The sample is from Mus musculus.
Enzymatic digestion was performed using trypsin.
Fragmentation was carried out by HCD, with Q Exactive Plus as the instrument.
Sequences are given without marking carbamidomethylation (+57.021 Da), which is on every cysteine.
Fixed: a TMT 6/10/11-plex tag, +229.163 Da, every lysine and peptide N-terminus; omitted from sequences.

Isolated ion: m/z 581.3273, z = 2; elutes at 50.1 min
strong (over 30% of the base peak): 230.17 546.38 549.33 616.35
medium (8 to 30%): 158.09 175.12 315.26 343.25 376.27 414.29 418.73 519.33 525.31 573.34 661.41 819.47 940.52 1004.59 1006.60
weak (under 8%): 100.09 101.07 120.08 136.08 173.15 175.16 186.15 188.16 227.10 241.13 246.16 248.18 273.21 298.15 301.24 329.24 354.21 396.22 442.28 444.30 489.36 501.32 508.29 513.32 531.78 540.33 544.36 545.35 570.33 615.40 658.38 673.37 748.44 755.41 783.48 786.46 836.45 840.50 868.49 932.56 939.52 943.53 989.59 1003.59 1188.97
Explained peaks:
ion	m/z
y1-NH3	158.09
y1	175.12
cleaved tag	230.17
a1	315.26
b1	343.25
b2	444.30
y5-CH4SO	525.31
a3	545.35
precursor-CH4SO++	549.33
b3	573.34
b5	783.48
b6	840.50
Proposed sequence: LTEPLGM[Oxidation]R, 0.99
Calculated mass: 1160.6426 Da | Matched intensity: 49% | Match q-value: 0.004 | From protein: Probable ATP-dependent RNA helicase DHX35 (Dhx35, A2ACQ1) | Protein positions: 475-482 | Observed mass: 1160.640 Da